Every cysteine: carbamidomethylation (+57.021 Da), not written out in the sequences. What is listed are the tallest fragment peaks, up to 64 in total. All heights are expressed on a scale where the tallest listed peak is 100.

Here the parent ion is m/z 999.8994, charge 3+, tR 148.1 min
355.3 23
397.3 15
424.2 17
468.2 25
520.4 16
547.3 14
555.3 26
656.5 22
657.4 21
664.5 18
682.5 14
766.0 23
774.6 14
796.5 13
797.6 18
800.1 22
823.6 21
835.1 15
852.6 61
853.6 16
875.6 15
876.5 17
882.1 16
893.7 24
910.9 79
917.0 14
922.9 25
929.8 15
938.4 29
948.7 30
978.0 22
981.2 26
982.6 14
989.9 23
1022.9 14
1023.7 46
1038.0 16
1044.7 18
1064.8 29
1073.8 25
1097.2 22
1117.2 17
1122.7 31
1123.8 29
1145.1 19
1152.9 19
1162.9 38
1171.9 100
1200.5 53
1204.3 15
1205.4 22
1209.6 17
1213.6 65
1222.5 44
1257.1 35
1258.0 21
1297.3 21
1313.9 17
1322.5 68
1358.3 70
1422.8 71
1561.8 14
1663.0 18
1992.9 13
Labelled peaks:
1171.9: y23^2
910.9: y8
1422.8: b29^2
1322.5: b27^2
852.6: b9
1200.5: b25-H2O^2
1023.7: y9
1222.5: y24^2
1162.9: b13 or y23-H2O^2
1257.1: b26-H2O^2
1122.7: y10
938.4: b20^2
1064.8: y21-H2O^2
555.3: b6
1073.8: y21^2
468.2: y4
766.0: b17^2
355.3: y3
656.5: b7
1044.7: b22^2
664.5: y6-H2O
1209.6: b25^2
424.2: b5-H2O
853.6: b9+i
929.8: b20-H2O^2
682.5: y6
796.5: y7
Assignment: EIAGAITPVPGGVGPLTITMVLNNTLLAEK[Label:13C(6)15N(2)]
Chance of being right: 0.90
PTMs: a heavy SILAC label on K30
Precursor error: +1.7 ppm
Explained intensity: 55%
Cleavages seen: 13 of 29
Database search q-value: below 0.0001
Source protein: Bifunctional protein FolD (folD, A6QFS2)
Order not fixed by the main ion series: E1-I6, P8-V9, P10-T17, I18-M20, A28-E29

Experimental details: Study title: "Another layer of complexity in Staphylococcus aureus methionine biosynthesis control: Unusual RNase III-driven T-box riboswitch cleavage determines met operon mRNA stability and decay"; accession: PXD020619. The sample was prepared from Staphylococcus aureus subsp. aureus str. Newman. Digestion protease: trypsin. Ions fragmented via CID. Fragments were measured at unit resolution, so match them within 0.5 m/z.